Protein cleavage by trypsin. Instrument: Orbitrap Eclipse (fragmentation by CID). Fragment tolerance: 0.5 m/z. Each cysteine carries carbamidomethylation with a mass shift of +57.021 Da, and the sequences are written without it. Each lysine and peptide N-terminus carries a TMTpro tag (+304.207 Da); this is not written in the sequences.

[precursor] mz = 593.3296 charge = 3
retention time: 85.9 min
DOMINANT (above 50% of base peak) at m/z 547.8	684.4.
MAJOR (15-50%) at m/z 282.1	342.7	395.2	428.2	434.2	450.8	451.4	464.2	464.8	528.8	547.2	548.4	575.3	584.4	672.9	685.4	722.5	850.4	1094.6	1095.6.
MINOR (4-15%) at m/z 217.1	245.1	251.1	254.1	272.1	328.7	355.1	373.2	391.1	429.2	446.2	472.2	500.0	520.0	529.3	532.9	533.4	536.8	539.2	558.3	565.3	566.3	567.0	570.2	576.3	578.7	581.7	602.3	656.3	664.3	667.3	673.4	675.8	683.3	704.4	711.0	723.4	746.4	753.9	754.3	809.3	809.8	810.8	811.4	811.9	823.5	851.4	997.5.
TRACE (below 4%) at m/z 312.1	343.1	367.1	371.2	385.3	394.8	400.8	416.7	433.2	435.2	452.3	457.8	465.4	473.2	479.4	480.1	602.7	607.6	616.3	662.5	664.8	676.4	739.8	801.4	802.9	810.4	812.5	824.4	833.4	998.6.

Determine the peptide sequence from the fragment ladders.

Precursor (3+) at m/z 593.3296: neutral mass 1776.967 Da.

y series, C-terminal end first, starting from the mass of water plus a proton (19.018):
y2 272.1: +253.1 = a gap, perhaps P + R
y3 371.2: +99.1 = V
y4 428.2: +57.0 = G
y5 575.3: +147.1 = F
y6 722.5: +147.2 = F
y7 850.4: +127.9 = Q
y8 997.5: +147.1 = F
y9 1094.6: +97.1 = P
How far from the last y ion to MH+? 683.4 = a stretch that the mass alone does not identify

Starting from a proton (1.007), the b series reads from the N-terminus:
b1 434.2: +433.2 = E with the terminal +304.21
b3 684.4: +250.2 = a gap, perhaps H + L/I, or S + Y

Sequence with mass gaps: E<250.2>PFQFFGV<253.1>.

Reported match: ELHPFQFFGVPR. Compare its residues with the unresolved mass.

250.2 Da is LH, whose residues add up to 250.143.
253.1 Da is PR, whose residues add up to 253.154.
Peptide mass: 1776.964 Da (calculated).

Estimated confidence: 0.99
Peak assignments: 254.1 = y2-H2O, 272.1 = y2, 342.7 = b3++, 371.2 = y3, 428.2 = y4, 429.2 = y4 isotope, 434.2 = b1, 435.2 = b1 isotope, 464.8 = b5++, 528.8 = b6++, 547.8 = y9++, 558.3 = y5-NH3, 575.3 = y5, 576.3 = y5 isotope, 616.3 = y10++, 656.3 = a3, 672.9 = y11++, 675.8 = b8++, 684.4 = b3, 685.4 = b3 isotope, 722.5 = y6, 723.4 = y6 isotope, 753.9 = b10++, 850.4 = y7, 851.4 = y7 isotope, 997.5 = y8, 998.6 = y8 isotope, 1094.6 = y9, 1095.6 = y9 isotope